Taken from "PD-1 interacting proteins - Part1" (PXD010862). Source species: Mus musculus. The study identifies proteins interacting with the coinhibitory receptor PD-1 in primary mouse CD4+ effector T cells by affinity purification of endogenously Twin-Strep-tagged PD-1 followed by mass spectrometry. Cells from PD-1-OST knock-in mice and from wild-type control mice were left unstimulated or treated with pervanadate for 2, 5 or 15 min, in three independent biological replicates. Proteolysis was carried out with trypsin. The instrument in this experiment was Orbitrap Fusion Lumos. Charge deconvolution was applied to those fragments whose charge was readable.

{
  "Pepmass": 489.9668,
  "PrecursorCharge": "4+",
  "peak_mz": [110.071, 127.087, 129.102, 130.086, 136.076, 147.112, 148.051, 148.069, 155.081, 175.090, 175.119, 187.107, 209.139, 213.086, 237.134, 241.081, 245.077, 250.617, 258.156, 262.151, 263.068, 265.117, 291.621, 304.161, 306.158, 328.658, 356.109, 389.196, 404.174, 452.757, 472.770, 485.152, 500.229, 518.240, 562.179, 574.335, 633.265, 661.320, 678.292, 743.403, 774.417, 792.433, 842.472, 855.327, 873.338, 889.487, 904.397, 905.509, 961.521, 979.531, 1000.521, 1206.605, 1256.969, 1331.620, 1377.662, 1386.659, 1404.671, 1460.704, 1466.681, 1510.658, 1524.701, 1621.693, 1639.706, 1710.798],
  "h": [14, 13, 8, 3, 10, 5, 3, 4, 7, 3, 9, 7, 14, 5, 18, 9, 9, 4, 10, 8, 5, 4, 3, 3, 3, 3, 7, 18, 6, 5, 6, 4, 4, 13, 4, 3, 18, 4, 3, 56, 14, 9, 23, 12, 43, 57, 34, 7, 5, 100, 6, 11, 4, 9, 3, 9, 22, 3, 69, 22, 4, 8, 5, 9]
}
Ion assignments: 1510.658 -> y15, 110.071 -> imm(H), 127.087 -> a2, 136.076 -> imm(Y), 175.119 -> y1, 262.151 -> y2, 1621.693 -> y16-H2O, 155.081 -> b2, 1639.706 -> y16, 328.658 -> y5^2
Peptide: GPYESGSGHS[Formyl]SGLGHQESR (doubtful); or GPYESGSGHSS[Formyl]GLGHQESR (doubtful); or GPYES[Formyl]GSGHSSGLGHQESR (doubtful); or GPYESGS[Formyl]GHSSGLGHQESR (doubtful)
The fragments leave the site open.
Observed mass: 1955.838 Da